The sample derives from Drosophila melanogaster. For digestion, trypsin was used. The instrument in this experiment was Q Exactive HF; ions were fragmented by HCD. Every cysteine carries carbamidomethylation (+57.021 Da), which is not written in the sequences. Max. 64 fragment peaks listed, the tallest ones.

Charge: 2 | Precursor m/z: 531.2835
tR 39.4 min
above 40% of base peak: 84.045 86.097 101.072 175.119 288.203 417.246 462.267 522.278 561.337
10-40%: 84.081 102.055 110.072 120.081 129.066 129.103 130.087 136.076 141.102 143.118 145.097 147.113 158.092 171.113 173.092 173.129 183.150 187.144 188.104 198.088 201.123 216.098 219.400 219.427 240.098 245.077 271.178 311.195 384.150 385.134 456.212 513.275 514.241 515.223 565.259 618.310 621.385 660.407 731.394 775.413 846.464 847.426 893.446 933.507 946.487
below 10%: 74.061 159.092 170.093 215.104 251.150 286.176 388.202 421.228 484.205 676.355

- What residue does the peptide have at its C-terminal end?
  Arginine (R)

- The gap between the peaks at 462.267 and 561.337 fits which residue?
  The gap is 99.070, which matches valine (V), residue mass 99.068.

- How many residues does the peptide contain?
  The peptide has 10 residues.

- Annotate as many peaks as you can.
  175.119 is y(1) | 462.267 is y(4) | 561.337 is y(5) | 660.407 is y(6) | 846.464 is y(8) | 933.507 is y(9) | 216.098 is b(2) | 158.092 is y(1)-17 | 198.088 is b(2)-18 | 384.150 is b(4)-18 | 385.134 is b(4)-17 | 484.205 is b(5)-17 | 101.072 is a(1) | 188.104 is a(2) | 522.278 is parent-18^2 | 173.129 is SI-28 internal | 201.123 is SI internal | 215.104 is DV internal | 286.176 is VVS internal | 84.045 is immonium Q-17 | 86.097 is immonium L/I

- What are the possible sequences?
  QSADVVSISR, probability 0.99

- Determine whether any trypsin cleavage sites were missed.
  Zero.

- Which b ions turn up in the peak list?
  b2.

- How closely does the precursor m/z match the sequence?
  A theoretical m/z of 531.2829 puts the error at +1.1 ppm.